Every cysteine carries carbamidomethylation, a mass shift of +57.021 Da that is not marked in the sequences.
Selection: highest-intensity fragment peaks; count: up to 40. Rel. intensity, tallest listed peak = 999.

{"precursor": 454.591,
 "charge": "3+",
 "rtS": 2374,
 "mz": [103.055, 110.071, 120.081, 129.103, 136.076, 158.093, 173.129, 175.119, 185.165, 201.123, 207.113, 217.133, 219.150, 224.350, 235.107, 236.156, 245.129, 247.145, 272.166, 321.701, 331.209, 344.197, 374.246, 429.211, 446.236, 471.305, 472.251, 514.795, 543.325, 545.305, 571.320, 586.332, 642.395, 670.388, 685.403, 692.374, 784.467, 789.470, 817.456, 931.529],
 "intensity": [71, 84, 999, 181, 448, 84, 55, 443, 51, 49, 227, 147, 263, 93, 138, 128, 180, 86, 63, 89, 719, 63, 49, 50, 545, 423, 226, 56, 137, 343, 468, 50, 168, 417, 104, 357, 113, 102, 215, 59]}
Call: TVRDVVFVDGVR
Match confidence: 0.99
Not ruled out: -
From protein: Acetyl-CoA C-acyltransferase (OGH68_29140, A0ABY6IDP4)
Species: Streptomyces peucetius
Identified fragments: 120.081 Imm-F | 158.093 y1-NH3 | 173.129 a2 | 175.119 y1 | 201.123 b2 | 219.150 int VF-CO | 247.145 int VF | 331.209 y3 | 429.211 y4-NH3 | 446.236 y4 | 472.251 b4 | 543.325 a5 | 545.305 y5 | 571.320 b5 | 642.395 a6 | 670.388 b6 | 692.374 y6 | 817.456 b7
Likely also present: YATPFVVDPAKR [z=3] - 235.107 b2 | 471.305 y4 | 586.332 y5 | 685.403 y6 | 784.467 y7

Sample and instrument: This one is from Streptomyces peucetius subsp. caesius. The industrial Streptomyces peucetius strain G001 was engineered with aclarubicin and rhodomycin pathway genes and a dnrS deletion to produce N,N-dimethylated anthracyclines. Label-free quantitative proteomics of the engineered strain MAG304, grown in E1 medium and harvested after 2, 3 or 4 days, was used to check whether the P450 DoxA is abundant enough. The protein sample was treated with trypsin for digestion. Spectra from Q Exactive HF, fragmentation method HCD.